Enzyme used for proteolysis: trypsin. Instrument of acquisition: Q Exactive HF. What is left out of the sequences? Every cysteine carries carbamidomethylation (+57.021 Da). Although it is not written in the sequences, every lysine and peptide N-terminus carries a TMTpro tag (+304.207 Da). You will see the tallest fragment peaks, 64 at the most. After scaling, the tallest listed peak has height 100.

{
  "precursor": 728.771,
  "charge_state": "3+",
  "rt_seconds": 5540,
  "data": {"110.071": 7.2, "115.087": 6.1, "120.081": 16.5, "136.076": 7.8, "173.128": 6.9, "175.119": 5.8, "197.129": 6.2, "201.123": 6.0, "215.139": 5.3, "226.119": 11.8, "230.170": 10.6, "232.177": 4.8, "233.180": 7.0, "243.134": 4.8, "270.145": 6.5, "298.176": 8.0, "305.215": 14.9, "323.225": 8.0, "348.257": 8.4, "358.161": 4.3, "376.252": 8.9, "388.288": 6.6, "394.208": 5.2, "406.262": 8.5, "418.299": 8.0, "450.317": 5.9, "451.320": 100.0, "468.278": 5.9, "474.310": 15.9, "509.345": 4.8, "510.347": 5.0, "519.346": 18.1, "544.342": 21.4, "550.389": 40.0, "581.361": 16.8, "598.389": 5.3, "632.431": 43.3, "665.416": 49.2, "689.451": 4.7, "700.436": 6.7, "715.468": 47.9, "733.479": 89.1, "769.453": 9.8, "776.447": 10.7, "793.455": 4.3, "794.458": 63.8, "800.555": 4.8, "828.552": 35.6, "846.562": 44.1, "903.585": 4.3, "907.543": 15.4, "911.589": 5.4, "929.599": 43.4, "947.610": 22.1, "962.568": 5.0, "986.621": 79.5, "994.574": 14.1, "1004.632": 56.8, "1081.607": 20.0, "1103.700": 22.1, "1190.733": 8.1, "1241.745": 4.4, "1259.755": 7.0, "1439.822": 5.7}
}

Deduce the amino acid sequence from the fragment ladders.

The precursor has m/z 728.771 and charge 3+, which gives a neutral mass of 2183.291 Da.

Reading the y ions from the C-terminus, with water plus a proton (19.018) as the start:
y1 451.320: +432.302 = K(+304.21)
y2 550.389: +99.069 = V
y3 665.416: +115.027 = D
y4 794.458: +129.042 = E
y5 907.543: +113.085 = L/I
y6 994.574: +87.031 = S
y7 1081.607: +87.033 = S
Step from the final y ion to the whole peptide (MH+): 1102.69 = an unread stretch

b series (read from the N-terminus; start 1.007, a proton):
b1 406.262: +405.255 = T with the terminal +304.21
b2 519.346: +113.084 = L/I
b3 632.431: +113.085 = L/I
b4 733.479: +101.048 = T
b5 846.562: +113.083 = L/I
b6 947.610: +101.048 = T
b7 1004.632: +57.022 = G
b8 1103.700: +99.068 = V
b9 1190.733: +87.033 = S

Spectrum assigned to TILTLTGVSSLEDVK (calc. 2183.291 Da). The ladders do not distinguish L from I.

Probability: 0.99
Annotation:
m/z 173.13: internal SL-28
m/z 197.13: internal LT-18
m/z 201.12: internal SL
m/z 215.14: internal LT
m/z 243.13: internal LE
m/z 305.22: whole tag
m/z 358.16: internal LED
m/z 406.26: b(1)
m/z 451.32: y(1)
m/z 519.35: b(2)
m/z 550.39: y(2)
m/z 632.43: b(3)
m/z 665.42: y(3)
m/z 715.47: b(4)-18
m/z 733.48: b(4)
m/z 776.45: y(4)-18
m/z 794.46: y(4)
m/z 828.55: b(5)-18
m/z 846.56: b(5)
m/z 907.54: y(5)
m/z 929.60: b(6)-18
m/z 947.61: b(6)
m/z 986.62: b(7)-18
m/z 994.57: y(6)
m/z 1004.63: b(7)
m/z 1081.61: y(7)
m/z 1103.70: b(8)
m/z 1190.73: b(9)
m/z 1259.76: b(10)-18